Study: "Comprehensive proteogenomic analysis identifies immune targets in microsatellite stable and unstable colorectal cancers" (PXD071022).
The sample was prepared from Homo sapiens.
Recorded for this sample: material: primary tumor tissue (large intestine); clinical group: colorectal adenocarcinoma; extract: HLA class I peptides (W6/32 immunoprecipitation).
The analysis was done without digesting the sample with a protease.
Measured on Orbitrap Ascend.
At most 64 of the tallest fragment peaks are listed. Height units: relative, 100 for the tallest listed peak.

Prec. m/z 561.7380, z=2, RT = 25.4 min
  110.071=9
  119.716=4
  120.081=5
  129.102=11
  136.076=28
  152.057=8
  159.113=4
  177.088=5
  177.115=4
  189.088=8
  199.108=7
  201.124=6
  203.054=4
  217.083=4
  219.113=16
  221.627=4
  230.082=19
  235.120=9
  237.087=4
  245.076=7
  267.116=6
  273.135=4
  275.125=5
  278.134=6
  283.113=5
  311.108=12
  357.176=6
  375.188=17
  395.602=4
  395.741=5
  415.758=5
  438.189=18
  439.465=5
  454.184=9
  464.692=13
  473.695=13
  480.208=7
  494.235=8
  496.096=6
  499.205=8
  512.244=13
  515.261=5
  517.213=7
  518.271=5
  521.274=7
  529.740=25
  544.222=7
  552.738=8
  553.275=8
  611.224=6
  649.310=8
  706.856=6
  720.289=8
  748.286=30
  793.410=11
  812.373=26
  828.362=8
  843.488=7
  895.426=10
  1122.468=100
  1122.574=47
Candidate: YM[+15.9949]YHHPTSA
Est. probability: 99%
Elemental formula: C50H67N13O15S
Error: +1.3 ppm
Cleavages seen: 8 of 8
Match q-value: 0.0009
Species: Homo sapiens
Measured neutral mass: 1121.461 Da
Peak identities:
1122.468 → precursor
748.286 → b5
136.076 → imm. Y
812.373 → y7
529.740 → precursor-CH4SO++
438.189 → internal YHH
375.188 → y4
512.244 → y5
464.692 → b7-H2O++
473.695 → b7++
311.108 → b2
110.071 → imm. H
649.310 → y6
494.235 → y5-H2O
552.738 → precursor-H2O++
720.289 → a5
480.208 → y8++
517.213 → b8++
611.224 → b4
278.134 → y3
357.176 → y4-H2O
283.113 → a2
177.088 → y2